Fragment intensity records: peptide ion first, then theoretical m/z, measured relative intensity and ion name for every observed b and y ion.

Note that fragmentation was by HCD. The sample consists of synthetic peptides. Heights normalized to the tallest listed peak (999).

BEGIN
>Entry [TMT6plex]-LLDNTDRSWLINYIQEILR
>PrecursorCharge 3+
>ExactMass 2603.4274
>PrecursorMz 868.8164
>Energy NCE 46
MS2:
175.119 / 999 (y1)
288.203 / 170 (y2)
343.254 / 749 (b1)
401.287 / 250 (y3)
456.338 / 310 (b2)
529.296 / 90 (b7 2+)
530.330 / 80 (y4)
571.365 / 849 (b3)
572.812 / 90 (b8 2+)
658.388 / 110 (y5)
665.851 / 200 (b9 2+)
685.408 / 240 (b4)
722.393 / 270 (b10 2+)
771.472 / 90 (y6)
778.935 / 130 (b11 2+)
786.456 / 70 (b5)
835.957 / 260 (b12 2+)
901.483 / 320 (b6)
917.488 / 20 (b13 2+)
934.536 / 100 (y7)
1048.579 / 170 (y8)
1161.663 / 140 (y9)
1274.747 / 80 (y10)
1330.695 / 40 (b9)
1443.779 / 30 (b10)
1460.826 / 30 (y11)
END

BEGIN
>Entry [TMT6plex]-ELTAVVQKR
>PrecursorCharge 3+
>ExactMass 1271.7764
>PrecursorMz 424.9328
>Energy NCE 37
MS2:
175.119 / 519 (y1)
265.674 / 90 (y4 2+)
315.208 / 50 (y5 2+)
359.213 / 440 (b1)
431.272 / 599 (y3)
472.297 / 490 (b2)
530.341 / 999 (y4)
573.345 / 619 (b3)
629.409 / 370 (y5)
644.382 / 839 (b4)
700.446 / 190 (y6)
743.450 / 210 (b5)
END

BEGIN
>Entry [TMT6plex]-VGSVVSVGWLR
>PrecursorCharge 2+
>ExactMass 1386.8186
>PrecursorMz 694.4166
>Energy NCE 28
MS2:
175.119 / 849 (y1)
288.203 / 50 (y2)
329.239 / 999 (b1)
386.260 / 210 (b2)
458.274 / 50 (y8 2+)
473.292 / 170 (b3)
531.304 / 120 (y4)
572.361 / 270 (b4)
630.372 / 90 (y5)
671.429 / 460 (b5)
717.404 / 240 (y6)
758.461 / 220 (b6)
816.473 / 260 (y7)
857.529 / 260 (b7)
914.551 / 460 (b8)
915.541 / 200 (y8)
1002.573 / 120 (y9)
1059.595 / 829 (y10)
1100.630 / 220 (b9)
1213.714 / 300 (b10)
END

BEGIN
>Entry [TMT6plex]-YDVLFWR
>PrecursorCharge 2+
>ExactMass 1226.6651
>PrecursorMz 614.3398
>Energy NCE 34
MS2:
175.119 / 519 (y1)
361.198 / 70 (y2)
393.234 / 90 (b1)
508.260 / 619 (b2)
607.329 / 290 (b3)
621.351 / 80 (y4)
720.413 / 999 (b4)
835.446 / 130 (y6)
867.481 / 509 (b5)
1053.561 / 80 (b6)
END

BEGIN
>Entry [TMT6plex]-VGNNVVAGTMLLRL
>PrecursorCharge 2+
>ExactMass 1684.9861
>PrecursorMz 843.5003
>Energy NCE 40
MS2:
132.102 / 170 (y1)
288.203 / 220 (y2)
329.239 / 619 (b1)
386.260 / 380 (b2)
401.287 / 150 (y3)
500.303 / 240 (b3)
614.346 / 999 (b4)
713.414 / 889 (b5)
777.953 / 180 (b13 2+)
803.481 / 190 (y7)
812.483 / 659 (b6)
874.518 / 440 (y8)
883.520 / 330 (b7)
940.541 / 320 (b8)
973.586 / 470 (y9)
1041.589 / 390 (b9)
1172.630 / 200 (b10)
1357.762 / 609 (y13)
END

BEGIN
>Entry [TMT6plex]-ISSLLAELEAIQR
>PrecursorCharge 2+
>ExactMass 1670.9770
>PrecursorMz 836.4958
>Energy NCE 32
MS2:
175.119 / 420 (y1)
303.178 / 90 (y2)
343.254 / 819 (b1)
416.262 / 60 (y3)
430.286 / 280 (b2)
487.299 / 549 (y4)
517.318 / 270 (b3)
616.341 / 120 (y5)
630.402 / 420 (b4)
729.425 / 410 (y6)
743.486 / 539 (b5)
814.524 / 360 (b6)
858.468 / 200 (y7)
929.505 / 460 (y8)
943.566 / 579 (b7)
1042.589 / 390 (y9)
1056.650 / 200 (b8)
1155.673 / 190 (y10)
1185.693 / 420 (b9)
1242.705 / 280 (y11)
1256.730 / 290 (b10)
1329.737 / 999 (y12)
1369.814 / 150 (b11)
1497.873 / 110 (b12)
END

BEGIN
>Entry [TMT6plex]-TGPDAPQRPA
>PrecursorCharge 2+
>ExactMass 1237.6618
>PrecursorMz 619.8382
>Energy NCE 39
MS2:
187.108 / 340 (y2)
331.218 / 270 (b1)
343.209 / 50 (y3)
388.239 / 170 (b2)
471.267 / 20 (y4)
485.292 / 10 (b3)
526.788 / 80 (b8 2+)
568.320 / 170 (y5)
600.319 / 999 (b4)
639.357 / 779 (y6)
671.356 / 290 (b5)
754.384 / 10 (y7)
851.437 / 20 (y8)
896.468 / 60 (b7)
908.458 / 50 (y9)
END

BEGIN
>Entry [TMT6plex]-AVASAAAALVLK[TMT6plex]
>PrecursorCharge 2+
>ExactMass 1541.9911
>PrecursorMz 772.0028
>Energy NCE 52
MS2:
301.207 / 999 (b1)
376.276 / 210 (y1)
400.276 / 450 (b2)
471.313 / 210 (b3)
489.360 / 70 (y2)
558.345 / 210 (b4)
588.428 / 20 (y3)
629.382 / 200 (b5)
700.419 / 210 (b6)
771.456 / 140 (b7)
842.493 / 50 (b8)
END

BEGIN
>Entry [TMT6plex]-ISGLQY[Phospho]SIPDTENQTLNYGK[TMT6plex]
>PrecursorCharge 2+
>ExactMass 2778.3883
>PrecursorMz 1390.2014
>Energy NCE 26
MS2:
343.254 / 170 (b1)
376.276 / 90 (y1)
430.286 / 90 (b2)
433.297 / 200 (y2)
487.308 / 30 (b3)
596.361 / 150 (y3)
600.392 / 120 (b4)
710.403 / 200 (y4)
728.450 / 130 (b5)
823.488 / 90 (y5)
924.535 / 100 (y6)
971.480 / 140 (b6)
1052.594 / 40 (y7)
1058.512 / 140 (b7)
1166.637 / 110 (y8)
1171.596 / 999 (b8)
1219.078 / 30 (y19 2+)
1295.679 / 50 (y9)
1383.676 / 280 (b10)
1396.727 / 340 (y10)
1608.807 / 819 (y12)
1613.766 / 40 (b12)
1721.891 / 30 (y13)
1808.923 / 30 (y14)
END

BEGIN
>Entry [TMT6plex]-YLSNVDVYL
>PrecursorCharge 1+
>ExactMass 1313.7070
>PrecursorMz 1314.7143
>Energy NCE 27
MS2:
393.234 / 160 (b1)
506.318 / 220 (b2)
593.350 / 140 (b3)
707.393 / 250 (b4)
806.461 / 450 (b5)
921.488 / 999 (b6)
922.488 / 30 (y8)
1020.556 / 859 (b7)
1183.620 / 559 (b8)
END

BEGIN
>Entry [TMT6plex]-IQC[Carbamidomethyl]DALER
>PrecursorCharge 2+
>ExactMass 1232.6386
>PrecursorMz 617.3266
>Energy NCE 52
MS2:
175.119 / 999 (y1)
304.162 / 100 (y2)
343.254 / 440 (b1)
417.246 / 50 (y3)
471.313 / 310 (b2)
488.283 / 450 (y4)
631.344 / 60 (b3)
746.370 / 579 (b4)
763.340 / 30 (y6)
817.408 / 70 (b5)
END

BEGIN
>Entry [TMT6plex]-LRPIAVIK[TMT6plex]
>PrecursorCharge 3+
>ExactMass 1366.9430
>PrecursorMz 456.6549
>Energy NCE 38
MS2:
245.184 / 20 (y2 2+)
250.181 / 230 (b2 2+)
298.708 / 40 (b3 2+)
343.254 / 140 (b1)
355.250 / 90 (b4 2+)
376.276 / 999 (y1)
390.768 / 240 (b5 2+)
435.305 / 20 (y6 2+)
440.303 / 330 (b6 2+)
489.360 / 949 (y2)
496.845 / 120 (b7 2+)
499.355 / 100 (b2)
513.355 / 40 (y7 2+)
588.428 / 370 (y3)
596.408 / 20 (b3)
659.465 / 350 (y4)
709.492 / 20 (b4)
772.549 / 40 (y5)
780.529 / 130 (b5)
869.602 / 140 (y6)
879.598 / 150 (b6)
992.682 / 60 (b7)
END

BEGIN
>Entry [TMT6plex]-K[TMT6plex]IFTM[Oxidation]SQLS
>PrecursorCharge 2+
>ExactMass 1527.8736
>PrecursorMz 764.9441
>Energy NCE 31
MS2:
219.134 / 30 (y2)
347.193 / 10 (y3)
474.818 / 90 (b4 2+)
548.335 / 110 (b5 2+)
587.428 / 90 (b1)
591.852 / 170 (b6 2+)
655.881 / 999 (b7 2+)
700.512 / 60 (b2)
712.423 / 519 (b8 2+)
847.581 / 60 (b3)
948.628 / 50 (b4)
1095.664 / 30 (b5)
1182.696 / 30 (b6)
1310.754 / 40 (b7)
END